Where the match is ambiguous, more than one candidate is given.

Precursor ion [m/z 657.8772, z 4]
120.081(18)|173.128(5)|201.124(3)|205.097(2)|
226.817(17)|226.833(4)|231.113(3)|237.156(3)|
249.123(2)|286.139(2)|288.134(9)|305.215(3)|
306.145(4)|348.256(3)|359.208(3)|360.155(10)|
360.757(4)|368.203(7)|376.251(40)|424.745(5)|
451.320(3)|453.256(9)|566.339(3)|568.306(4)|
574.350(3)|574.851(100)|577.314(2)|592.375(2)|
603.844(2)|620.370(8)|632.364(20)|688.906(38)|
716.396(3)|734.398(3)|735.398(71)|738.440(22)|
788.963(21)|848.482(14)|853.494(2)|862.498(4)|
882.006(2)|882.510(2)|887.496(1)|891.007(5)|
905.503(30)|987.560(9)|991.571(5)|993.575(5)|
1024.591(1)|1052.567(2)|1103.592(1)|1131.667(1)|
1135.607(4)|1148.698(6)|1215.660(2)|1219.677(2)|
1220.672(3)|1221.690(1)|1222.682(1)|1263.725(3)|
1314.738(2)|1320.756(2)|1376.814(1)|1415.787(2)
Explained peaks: 451.320: y1, 360.757: y3 2+, 1148.698: y7, 574.851: y7 2+, 1263.725: y8, 632.364: y8 2+, 1376.814: y9, 688.906: y9 2+, 738.440: y10 2+, 788.963: y11 2+, 862.498: y12 2+, 891.007: y13 2+, 376.251: b1, 620.370: b3, 735.398: b4, 848.482: b5, 905.503: b6, 1052.567: b7, 1131.667: y7-NH3, 566.339: y7-NH3 2+, 853.494: y12-H2O 2+, 882.006: y13-H2O 2+, 887.496: b6-H2O, 1135.607: b8-H2O, 348.256: a1, 592.375: a3, 1314.738: precursor 2+, 173.128: int(TV-CO), 201.124: int(TV), 205.097: int(GF), 231.113: int(FT-H2O), 249.123: int(FT), 286.139: int(DLG), 288.134: int(GFT-H2O), 306.145: int(GFT), 360.155: int(PFD), 120.081: imm F, 305.215: cleaved tag, 882.510: y13-H2O 2+ iso1
Proposed peptides:
1) [TMTpro]-APFDLGFTVIDPTTELRK[TMTpro], probability 99%
Mods: a TMTpro tag on the N-terminus and a TMTpro tag on K18
Monoisotopic mass: 2627.4820 Da
Precursor error: -0.9 ppm
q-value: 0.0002
Source protein: Probable periplasmic serine endoprotease DegP-like (algY, Q6MJH7)
Location: 385-402
Order not fixed by the main ion series: P2-F3, P12-E15, L16-R17

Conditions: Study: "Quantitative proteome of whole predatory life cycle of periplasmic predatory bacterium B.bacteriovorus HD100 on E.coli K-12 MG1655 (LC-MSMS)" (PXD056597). The analysed material came from Bdellovibrio bacteriovorus HD100. Enzyme used for proteolysis: trypsin. The spectra were recorded on Orbitrap Fusion Lumos.